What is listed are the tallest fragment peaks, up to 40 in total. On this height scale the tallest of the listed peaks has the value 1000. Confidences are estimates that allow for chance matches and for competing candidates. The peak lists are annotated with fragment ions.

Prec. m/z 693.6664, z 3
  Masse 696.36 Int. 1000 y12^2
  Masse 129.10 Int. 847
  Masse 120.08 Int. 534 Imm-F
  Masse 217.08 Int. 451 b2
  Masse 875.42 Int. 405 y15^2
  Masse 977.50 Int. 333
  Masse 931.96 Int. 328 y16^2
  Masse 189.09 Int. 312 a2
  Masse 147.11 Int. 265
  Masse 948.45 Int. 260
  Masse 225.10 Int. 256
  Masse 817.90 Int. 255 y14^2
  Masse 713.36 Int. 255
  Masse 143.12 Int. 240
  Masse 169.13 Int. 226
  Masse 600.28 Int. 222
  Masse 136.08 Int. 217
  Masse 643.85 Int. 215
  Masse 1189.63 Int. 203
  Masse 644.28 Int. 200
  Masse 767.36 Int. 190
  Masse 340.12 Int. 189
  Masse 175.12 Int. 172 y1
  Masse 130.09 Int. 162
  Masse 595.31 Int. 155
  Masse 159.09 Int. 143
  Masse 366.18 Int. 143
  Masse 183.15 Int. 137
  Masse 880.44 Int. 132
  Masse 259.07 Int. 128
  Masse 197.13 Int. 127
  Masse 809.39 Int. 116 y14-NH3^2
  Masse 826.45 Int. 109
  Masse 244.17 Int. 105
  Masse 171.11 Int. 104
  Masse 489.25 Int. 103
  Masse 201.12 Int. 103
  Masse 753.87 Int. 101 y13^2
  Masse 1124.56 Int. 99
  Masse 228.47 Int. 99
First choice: SEIDQDPMGRETFELVGR
Confidence in the match: fairly high
PTMs: none
Theoretical neutral mass: 2077.9739 Da
Error: +1.7 ppm
Intensity explained: 38%
Backbone bonds with an ion: 6 of 17
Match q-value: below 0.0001
Protein's organism: Homo sapiens
Neutral mass: 2077.977 Da

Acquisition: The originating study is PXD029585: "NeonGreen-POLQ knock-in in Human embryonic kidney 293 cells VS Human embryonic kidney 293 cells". The sample comes from Homo sapiens. Sample details: strain: HEK-293T; material: nuclear extract; extract: mNeonGreen-Trap immunoprecipitation. The sample was digested using trypsin. Spectra were recorded on Orbitrap Exploris 480 using HCD fragmentation.